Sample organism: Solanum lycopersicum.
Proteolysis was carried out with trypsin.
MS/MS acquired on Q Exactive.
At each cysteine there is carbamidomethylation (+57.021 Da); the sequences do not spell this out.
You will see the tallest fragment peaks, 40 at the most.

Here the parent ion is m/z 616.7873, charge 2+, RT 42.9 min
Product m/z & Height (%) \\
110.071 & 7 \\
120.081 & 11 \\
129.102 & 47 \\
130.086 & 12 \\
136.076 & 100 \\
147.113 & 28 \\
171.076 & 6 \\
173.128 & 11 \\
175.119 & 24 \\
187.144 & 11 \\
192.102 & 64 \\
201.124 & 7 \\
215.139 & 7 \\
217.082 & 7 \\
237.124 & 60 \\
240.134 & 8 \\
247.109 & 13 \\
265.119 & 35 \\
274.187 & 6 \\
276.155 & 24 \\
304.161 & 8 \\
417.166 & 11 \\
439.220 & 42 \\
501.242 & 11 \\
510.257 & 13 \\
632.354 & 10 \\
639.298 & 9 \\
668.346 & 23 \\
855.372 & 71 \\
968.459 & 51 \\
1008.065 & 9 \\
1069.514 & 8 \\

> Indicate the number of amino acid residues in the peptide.
It contains 10 residues.

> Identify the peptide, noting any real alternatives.
YTISEEAYEK
Match confidence: 99%

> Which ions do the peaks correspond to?
y1-H2O: 129.102
y1-NH3: 130.086
imm(Y): 136.076
y1: 147.113
int. IS-CO: 173.128
int. TI-CO: 187.144
int. IS: 201.124
int. TI: 215.139
int. SE: 217.082
a2: 237.124
b2-H2O: 247.109
b2: 265.119
y2: 276.155
int. SEEA: 417.166
y3: 439.220
y4: 510.257
y5: 639.298
y7: 855.372
y8: 968.459
y9: 1069.514

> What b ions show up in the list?
b2.

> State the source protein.
CAP-Gly domain-containing protein (LOC101252670, A0A3Q7FQC3), residues 113 to 122.

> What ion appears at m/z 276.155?
The identity of the m/z 276.155 peak is y2: the last 2 residues (EK), charge 1+.